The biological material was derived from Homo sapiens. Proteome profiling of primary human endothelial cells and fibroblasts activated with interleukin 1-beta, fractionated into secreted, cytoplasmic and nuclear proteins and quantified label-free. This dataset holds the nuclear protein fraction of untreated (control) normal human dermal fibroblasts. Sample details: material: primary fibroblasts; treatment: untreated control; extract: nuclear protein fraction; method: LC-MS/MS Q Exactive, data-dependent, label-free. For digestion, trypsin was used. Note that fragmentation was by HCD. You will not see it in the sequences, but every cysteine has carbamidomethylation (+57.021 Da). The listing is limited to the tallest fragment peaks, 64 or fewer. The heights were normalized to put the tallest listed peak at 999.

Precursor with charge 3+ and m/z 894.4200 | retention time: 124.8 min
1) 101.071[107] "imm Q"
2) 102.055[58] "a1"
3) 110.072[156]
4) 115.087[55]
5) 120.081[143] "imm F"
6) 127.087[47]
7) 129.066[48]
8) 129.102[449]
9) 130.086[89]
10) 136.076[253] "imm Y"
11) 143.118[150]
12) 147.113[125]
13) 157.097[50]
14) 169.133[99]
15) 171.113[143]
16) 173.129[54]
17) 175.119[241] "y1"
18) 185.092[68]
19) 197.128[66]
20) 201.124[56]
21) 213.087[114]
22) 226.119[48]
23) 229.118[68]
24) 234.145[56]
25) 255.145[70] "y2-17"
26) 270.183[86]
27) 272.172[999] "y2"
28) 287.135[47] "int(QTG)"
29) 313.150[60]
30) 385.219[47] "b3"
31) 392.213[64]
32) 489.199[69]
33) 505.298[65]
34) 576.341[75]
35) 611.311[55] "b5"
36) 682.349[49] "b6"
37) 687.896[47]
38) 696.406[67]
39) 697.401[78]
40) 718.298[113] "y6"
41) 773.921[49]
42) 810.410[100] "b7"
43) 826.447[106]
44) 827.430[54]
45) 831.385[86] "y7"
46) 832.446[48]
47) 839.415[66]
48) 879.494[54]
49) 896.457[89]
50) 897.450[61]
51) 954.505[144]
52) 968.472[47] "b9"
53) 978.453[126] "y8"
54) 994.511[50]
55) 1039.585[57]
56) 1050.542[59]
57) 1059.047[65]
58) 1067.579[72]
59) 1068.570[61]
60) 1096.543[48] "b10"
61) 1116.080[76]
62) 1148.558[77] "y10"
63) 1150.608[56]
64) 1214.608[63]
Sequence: ERVPEAQTGQASDYGLFLSDEDPR at M+1 (strong)
Modified residues: none; Monoisotopic mass: 2679.2413 Da; Bond coverage: 12 of 23; Species: Homo sapiens; Measured neutral mass: 2680.238 Da (M+1 peak); Order not shown by the fragments: E1-V3, P4-E5, T8-G9, A11-Y14, G15-L16, S19-D22